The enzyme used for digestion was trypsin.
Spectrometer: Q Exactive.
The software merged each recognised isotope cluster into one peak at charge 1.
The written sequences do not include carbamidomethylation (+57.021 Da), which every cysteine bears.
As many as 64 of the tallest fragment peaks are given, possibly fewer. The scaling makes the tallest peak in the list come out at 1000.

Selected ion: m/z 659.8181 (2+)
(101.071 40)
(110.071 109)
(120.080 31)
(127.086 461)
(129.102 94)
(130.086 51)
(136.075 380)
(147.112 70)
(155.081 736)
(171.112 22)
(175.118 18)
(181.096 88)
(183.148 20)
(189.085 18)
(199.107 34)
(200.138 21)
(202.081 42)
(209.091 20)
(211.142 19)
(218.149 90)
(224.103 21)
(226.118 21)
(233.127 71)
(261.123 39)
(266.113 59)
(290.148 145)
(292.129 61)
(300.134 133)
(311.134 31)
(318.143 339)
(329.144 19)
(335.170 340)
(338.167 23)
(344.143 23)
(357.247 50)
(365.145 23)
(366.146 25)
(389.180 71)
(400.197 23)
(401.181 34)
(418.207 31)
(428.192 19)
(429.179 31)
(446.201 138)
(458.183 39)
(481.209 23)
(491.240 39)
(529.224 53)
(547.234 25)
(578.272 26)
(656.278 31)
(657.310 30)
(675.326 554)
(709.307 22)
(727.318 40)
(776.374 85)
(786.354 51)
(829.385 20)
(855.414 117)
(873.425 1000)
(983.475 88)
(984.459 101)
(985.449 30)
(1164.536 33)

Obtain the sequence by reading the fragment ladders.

The neutral mass is 1317.622 Da for the 2+ precursor at m/z 659.8181.

Start at 19.018 (water plus a proton) and follow the y series from the C-terminus:
y1 147.112: +128.094 = K
y2 218.149: +71.037 = A
y 491.240: +273.091 = residues left unassigned
y 578.272: +87.032 = S
y 675.326: +97.054 = P
y 776.374: +101.048 = T
y 873.425: +97.051 = P
y 1164.536: +291.111 = a gap that fits Q + Y (order open)
How far from the last y ion to MH+? 154.09 = a gap that fits G + P (order open)

b ions read from the N-terminal end; the starting point is a proton (1.007):
b2 155.081: +154.074 = a gap that fits G + P (order open)
b3 318.143: +163.062 = Y
b4 446.201: +128.058 = Q

Together the steps give [154.074 Da]YQPTPS[273.091 Da]AK, with each open stretch written as its mass.

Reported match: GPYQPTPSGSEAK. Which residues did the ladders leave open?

Gap 154.074 -> GP (154.074)
Gap 273.091 -> GSE (273.096)
Total: 1317.620 Da calculated, 1317.622 Da from the precursor.

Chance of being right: 99%
Ions assigned:
  873.425 y9
  155.081 b2
  675.326 y7
  127.086 a2
  136.075 immonium Y
  318.143 b3
  290.148 a3
  446.201 b4
  300.134 b3-H2O
  855.414 y9-H2O
  984.459 y10-NH3
  129.102 y1-H2O
  218.149 y2
  181.096 int. PT-H2O
  983.475 y10-H2O
  776.374 y8
  389.180 int. PYQ
  233.127 int. PY-CO
  147.112 y1
  292.129 int. YQ
  529.224 int. PSGSEA
  130.086 y1-NH3
  101.071 immonium Q
  261.123 int. PY
  458.183 int. PSGSE
  491.240 y5
  199.107 int. PT
  1164.536 y11
  418.207 a4
  657.310 y7-H2O
  578.272 y6
  338.167 y7²⁺
  171.112 int. PT-CO
  200.138 y2-H2O
  226.118 int. QP
  428.192 b4-H2O
  329.144 int. PSGS